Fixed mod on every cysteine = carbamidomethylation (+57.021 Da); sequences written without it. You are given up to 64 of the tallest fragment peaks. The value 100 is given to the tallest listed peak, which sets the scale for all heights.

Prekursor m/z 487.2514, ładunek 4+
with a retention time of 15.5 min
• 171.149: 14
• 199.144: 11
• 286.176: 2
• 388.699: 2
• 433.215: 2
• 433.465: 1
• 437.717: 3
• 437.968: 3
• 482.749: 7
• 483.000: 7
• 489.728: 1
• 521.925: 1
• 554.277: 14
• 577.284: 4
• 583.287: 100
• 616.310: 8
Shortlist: {"VVSPTKEQVSDTEDKQR": "probable"}
Molecular formula: C80H136N24O32; Precursor mass error: +0.6 ppm; Matched intensity: 96%; Bonds covered: 6 of 16; Precursor neutral mass: 1944.976 Da; Residues the ladder does not order: T5-V9, S10-D11, T12-R17
Interpreted peaks:
• 171.149: 14 <a2>
• 199.144: 11 <b2>
• 286.176: 2 <b3>
• 388.699: 2 <y6²⁺>
• 433.215: 2 <?>
• 433.465: 1 <?>
• 437.717: 3 <y15⁴⁺>
• 437.968: 3 <y15⁴⁺ iso1>
• 482.749: 7 <precursor-H2O⁴⁺>
• 483.000: 7 <precursor-NH3⁴⁺>
• 489.728: 1 <y8²⁺>
• 521.925: 1 <y13³⁺>
• 554.277: 14 <y14³⁺>
• 577.284: 4 <?>
• 583.287: 100 <y15³⁺>
• 616.310: 8 <y16³⁺>

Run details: Experimental condition: run type: standard. Fragmentation = HCD. Source: synthetic peptides.